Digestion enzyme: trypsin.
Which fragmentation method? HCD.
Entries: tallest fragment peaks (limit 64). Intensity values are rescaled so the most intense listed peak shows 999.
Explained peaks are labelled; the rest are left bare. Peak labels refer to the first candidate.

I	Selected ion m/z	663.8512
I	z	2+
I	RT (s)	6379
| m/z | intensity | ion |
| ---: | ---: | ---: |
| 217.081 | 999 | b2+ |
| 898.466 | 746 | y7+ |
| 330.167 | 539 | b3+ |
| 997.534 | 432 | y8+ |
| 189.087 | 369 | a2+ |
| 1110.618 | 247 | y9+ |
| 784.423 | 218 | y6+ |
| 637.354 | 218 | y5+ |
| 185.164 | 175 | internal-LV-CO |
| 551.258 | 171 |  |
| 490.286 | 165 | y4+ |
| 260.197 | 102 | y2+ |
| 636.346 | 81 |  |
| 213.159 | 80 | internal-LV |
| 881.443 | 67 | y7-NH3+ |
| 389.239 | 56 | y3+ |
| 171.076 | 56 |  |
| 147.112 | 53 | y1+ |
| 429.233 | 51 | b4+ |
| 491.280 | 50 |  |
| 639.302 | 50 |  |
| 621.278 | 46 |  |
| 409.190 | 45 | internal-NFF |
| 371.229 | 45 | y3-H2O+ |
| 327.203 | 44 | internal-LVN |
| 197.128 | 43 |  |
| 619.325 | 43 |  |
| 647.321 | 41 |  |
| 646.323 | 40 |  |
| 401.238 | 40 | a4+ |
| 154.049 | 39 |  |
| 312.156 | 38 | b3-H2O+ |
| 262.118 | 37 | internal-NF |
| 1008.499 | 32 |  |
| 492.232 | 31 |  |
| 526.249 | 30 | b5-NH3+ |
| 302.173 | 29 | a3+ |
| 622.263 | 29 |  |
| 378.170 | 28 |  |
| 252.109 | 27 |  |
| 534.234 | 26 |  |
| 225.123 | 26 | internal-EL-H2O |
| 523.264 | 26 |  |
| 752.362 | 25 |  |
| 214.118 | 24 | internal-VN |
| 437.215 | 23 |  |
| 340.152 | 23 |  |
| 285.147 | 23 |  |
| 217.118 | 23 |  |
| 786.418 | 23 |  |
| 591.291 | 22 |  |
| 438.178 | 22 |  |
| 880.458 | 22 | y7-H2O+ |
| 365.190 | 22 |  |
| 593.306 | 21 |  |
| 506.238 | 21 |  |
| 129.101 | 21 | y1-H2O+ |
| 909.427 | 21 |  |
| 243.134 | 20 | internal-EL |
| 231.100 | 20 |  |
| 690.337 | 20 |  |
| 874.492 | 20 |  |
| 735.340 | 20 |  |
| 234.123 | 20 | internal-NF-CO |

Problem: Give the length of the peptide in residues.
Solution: The peptide is 11 residues long.

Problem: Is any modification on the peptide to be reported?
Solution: No, none.

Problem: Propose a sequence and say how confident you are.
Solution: SELVNFFTELK (confident)

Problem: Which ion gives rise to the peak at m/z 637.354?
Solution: m/z 637.354: y5+, the last 5 residues (FTELK), charge 1+.